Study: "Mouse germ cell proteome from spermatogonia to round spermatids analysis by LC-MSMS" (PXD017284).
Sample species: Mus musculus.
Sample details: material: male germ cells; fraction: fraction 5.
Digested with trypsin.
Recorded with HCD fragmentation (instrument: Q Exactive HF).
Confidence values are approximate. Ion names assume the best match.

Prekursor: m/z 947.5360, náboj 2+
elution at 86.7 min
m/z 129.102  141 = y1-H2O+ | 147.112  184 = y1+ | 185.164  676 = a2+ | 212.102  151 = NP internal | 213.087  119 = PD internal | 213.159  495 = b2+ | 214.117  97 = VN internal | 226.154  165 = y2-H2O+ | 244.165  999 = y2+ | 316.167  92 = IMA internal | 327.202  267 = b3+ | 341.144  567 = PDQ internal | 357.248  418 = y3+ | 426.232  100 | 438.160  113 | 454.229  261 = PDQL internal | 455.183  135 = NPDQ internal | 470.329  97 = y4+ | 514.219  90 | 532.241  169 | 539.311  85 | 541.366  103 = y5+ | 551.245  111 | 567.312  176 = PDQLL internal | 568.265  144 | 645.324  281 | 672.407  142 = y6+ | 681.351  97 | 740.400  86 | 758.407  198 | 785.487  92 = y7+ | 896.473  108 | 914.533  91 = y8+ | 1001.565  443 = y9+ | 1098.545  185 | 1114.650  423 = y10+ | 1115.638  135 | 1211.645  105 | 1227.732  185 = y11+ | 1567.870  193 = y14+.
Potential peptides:
- LVNPDQLLSEIMAILPK, 0.99
Modified residues: none
Elemental formula: C86H148N20O25S
Measured neutral mass: 1893.057 Da